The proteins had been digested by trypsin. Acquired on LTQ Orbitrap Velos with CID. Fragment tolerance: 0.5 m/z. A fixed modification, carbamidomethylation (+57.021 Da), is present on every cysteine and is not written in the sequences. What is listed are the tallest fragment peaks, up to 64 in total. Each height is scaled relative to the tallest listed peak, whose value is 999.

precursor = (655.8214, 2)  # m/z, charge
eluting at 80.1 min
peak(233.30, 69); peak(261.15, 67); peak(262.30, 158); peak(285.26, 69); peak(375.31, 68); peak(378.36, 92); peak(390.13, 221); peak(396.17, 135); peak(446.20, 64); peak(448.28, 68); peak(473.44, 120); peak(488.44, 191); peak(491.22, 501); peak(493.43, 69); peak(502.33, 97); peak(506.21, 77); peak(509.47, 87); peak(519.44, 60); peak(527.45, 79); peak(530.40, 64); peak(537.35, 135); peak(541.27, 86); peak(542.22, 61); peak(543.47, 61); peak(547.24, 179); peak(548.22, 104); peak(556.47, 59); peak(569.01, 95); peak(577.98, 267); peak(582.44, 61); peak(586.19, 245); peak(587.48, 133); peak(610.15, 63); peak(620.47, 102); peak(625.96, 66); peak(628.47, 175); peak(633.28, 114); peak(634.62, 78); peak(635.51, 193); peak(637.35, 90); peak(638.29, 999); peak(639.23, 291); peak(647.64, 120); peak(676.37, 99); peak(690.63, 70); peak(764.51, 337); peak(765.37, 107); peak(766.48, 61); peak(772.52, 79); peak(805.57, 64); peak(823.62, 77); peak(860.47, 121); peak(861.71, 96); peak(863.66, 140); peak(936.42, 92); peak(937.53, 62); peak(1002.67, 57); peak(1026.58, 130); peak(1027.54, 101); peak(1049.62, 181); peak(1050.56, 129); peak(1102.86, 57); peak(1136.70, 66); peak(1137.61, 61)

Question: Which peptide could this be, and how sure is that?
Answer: GVQYVEEMLSR (prob. 99%)

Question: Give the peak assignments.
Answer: y2 262.30; b3 285.26; y3 375.31; b4 448.28; y4-H2O 488.44; a5 519.44; b5-NH3 530.40; y9++ 577.98; y5 635.51; b6 676.37; y6 764.51; y6 iso1 765.37; b7 805.57; y7 863.66; b8 936.42; b8 iso1 937.53; y8 1026.58; y8 iso1 1027.54; b9 1049.62; b9 iso1 1050.56

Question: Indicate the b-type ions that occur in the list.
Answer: b3, b4, b6, b7, b8 and b9.